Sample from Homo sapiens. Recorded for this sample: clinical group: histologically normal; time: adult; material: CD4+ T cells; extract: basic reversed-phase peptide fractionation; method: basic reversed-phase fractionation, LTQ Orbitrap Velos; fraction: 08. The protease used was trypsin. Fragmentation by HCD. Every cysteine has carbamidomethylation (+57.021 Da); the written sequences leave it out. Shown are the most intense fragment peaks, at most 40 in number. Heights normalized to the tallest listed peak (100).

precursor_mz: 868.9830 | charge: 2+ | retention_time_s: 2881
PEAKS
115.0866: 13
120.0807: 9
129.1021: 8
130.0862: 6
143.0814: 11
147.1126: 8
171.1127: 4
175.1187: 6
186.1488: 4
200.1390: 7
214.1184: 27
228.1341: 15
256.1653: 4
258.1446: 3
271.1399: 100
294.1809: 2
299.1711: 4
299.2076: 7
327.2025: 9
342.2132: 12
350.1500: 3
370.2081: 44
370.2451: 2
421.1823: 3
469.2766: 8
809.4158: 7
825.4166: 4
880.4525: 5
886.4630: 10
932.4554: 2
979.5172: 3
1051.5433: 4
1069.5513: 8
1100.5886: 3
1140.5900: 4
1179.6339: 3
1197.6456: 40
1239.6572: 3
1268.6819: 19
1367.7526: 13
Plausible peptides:
1. [+43.0058]-VAGVVAPTLPREDLEK (99%)
Modifications: carbamylation on the N-terminus
Theoretical neutral mass: 1735.9468 Da
Error: +2.6 ppm
Backbone bonds with an ion: 9 of 15
From protein: ATP-dependent DNA helicase Q1 (RECQL, P46063)
Organism: Homo sapiens
Neutral mass: 1735.951 Da
Stretches of unproven order: T8-L9, P10-E15
Peak assignments:
- a1+, 115.0866
- y1-H2O+, 129.1021
- y1-NH3+, 130.0862
- b1+, 143.0814
- y1+, 147.1126
- internal-VA, 171.1127
- b2+, 214.1184
- internal-AGV, 228.1341
- internal-GVV, 256.1653
- y2-H2O+, 258.1446
- b3+, 271.1399
- internal-AGVV, 327.2025
- a4+, 342.2132
- b4+, 370.2081
- b5+, 469.2766
- y7+, 886.4630
- y9+, 1100.5886
- y10-H2O+, 1179.6339
- y10+, 1197.6456
- y11+, 1268.6819
- y12+, 1367.7526